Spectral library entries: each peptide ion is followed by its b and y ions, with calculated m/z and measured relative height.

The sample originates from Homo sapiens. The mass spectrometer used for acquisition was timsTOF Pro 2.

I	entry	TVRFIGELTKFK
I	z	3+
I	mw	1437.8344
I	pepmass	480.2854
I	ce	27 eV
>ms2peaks
318.708|94 <y5^2+>
402.224|34 <b7^2+>
411.740|100 <y7^2+>
422.276|62 <y3>
504.293|67 <b4>
523.324|55 <y4>
617.377|65 <b5>
619.866|71 <y10^2+>
636.408|77 <y5>
669.401|64 <y11^2+>
674.398|47 <b6>
765.451|55 <y6>
803.441|55 <b7>
822.472|63 <y7>

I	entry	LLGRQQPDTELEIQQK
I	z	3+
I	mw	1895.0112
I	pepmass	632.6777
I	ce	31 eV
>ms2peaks
227.175|17 <b2>
275.171|33 <y2>
284.682|26 <b5^2+>
348.711|25 <b6^2+>
379.724|17 <y6^2+>
397.238|29 <b7^2+>
403.230|14 <y3>
440.298|39 <b4>
444.245|22 <y7^2+>
454.751|75 <b8^2+>
494.769|33 <y8^2+>
505.275|23 <b9^2+>
516.314|27 <y4>
552.283|24 <y9^2+>
568.357|14 <b5>
569.796|43 <b10^2+>
600.809|60 <y10^2+>
626.338|22 <b11^2+>
645.357|44 <y5>
690.859|27 <b12^2+>
696.415|100 <b6>
747.402|26 <b13^2+>
758.441|55 <y6>
811.431|22 <b14^2+>
835.429|59 <y14^2+>
887.483|16 <y7>
891.971|28 <y15^2+>
908.495|23 <b8>
988.531|17 <y8>
1009.543|22 <b9>
1103.558|32 <y9>
1138.585|16 <b10>
1200.611|8 <y10>
1251.669|8 <b11>
1380.712|17 <b12>
1493.796|14 <b13>

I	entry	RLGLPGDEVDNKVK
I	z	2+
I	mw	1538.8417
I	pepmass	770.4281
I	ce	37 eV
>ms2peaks
440.298|84 <b4>
488.319|100 <y4>
709.399|68 <b7>
831.457|61 <y7>
838.442|78 <b8>
937.510|79 <b9>
1052.537|54 <b10>
1294.675|50 <b12>

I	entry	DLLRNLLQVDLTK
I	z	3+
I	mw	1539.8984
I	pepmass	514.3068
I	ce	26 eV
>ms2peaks
408.745|100 <y7^2+>
419.761|28 <b7^2+>
498.303|37 <b4>
575.340|49 <y5>
612.346|53 <b5>
656.901|67 <y11^2+>
703.398|78 <y6>
725.430|68 <b6>
816.483|46 <y7>
838.515|42 <b7>
966.573|46 <b8>

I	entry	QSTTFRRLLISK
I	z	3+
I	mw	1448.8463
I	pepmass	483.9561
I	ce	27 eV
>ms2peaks
234.145|30 <y2>
347.229|13 <y3>
439.236|25 <b7^2+>
460.313|26 <y4>
552.320|32 <b9^2+>
567.361|36 <y9^2+>
573.397|20 <y5>
608.862|32 <b10^2+>
617.885|71 <y10^2+>
652.378|33 <b11^2+>
661.401|100 <y11^2+>
721.363|13 <b6>